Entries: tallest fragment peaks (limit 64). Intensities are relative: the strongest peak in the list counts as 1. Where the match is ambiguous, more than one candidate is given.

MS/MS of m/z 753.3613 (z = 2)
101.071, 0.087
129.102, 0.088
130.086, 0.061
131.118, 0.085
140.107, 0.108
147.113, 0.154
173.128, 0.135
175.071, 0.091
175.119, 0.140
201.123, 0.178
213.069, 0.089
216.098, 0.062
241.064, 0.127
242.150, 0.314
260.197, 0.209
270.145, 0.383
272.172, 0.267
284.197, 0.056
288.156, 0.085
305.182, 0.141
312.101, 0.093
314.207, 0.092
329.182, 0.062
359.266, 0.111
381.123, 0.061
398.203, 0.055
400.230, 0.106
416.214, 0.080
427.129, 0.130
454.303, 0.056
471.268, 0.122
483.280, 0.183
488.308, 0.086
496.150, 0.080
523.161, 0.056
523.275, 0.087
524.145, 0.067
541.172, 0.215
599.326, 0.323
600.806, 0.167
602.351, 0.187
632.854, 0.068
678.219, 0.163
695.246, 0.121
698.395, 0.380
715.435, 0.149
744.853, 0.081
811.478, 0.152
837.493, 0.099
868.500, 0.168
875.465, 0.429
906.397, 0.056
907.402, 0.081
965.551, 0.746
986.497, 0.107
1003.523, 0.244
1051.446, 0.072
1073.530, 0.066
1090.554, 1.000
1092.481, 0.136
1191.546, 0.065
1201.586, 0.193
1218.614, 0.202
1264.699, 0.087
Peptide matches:
#1 C[+39.9949]PADNPGLVQAQPR	0.75
Measured neutral mass: 1504.708 Da
Peak assignments: 175.119 (y1); 272.172 (y2); 400.230 (y3); 471.268 (y4); 599.326 (y5); 698.395 (y6); 811.478 (y7); 868.500 (y8); 965.551 (y9); 483.280 (y9++); 241.064 (b2); 312.101 (b3); 427.129 (b4); 541.172 (b5); 695.246 (b7); 907.402 (b9); 523.161 (b5-H2O); 524.145 (b5-NH3); 678.219 (b7-NH3); 213.069 (a2); 744.853 (precursor-NH3++); 101.071 (immonium Q)

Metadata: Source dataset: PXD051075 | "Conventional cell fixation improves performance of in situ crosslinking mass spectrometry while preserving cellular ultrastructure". Species in the dataset: Escherichia coli and Homo sapiens. Sample conditions: strain: A549; material: cells; treatment: 4% formaldehyde fixation; dose: 1 mM labeling reagent; time: 30 min labeling; medium: Ham's F-12K with 10% FBS. Digested with trypsin. Peptides were fragmented with HCD and the spectra were recorded on Orbitrap Eclipse.